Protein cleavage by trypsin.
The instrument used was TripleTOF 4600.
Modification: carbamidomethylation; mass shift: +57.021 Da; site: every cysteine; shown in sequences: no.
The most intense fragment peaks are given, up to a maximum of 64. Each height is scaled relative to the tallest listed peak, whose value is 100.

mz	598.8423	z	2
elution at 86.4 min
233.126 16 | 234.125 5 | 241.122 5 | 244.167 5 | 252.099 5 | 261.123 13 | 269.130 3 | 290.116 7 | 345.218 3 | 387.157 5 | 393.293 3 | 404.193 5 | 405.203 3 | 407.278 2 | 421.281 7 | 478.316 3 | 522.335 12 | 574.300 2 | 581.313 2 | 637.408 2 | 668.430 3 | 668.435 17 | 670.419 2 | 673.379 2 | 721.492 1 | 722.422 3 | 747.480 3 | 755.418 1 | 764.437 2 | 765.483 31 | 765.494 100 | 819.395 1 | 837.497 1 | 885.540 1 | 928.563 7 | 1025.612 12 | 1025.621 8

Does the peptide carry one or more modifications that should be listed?
No modifications to list.

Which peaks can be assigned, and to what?
y7 765.483, y6 668.435, y9 1025.612, PPLIT internal 522.335, PPLI internal 421.281, y8 928.563, y2 244.167, b3-17 252.099, b3 269.130, y3 345.218, y7-18 747.480

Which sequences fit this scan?
GNPYPPLITPK
Match confidence: 99%

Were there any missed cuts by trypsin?
Missed cleavages: none.

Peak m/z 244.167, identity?
At m/z 244.167 the ion is y2, which denotes the last 2 residues (PK), charge 1+.

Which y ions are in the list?
y2, y3, y6, y7, y8 and y9.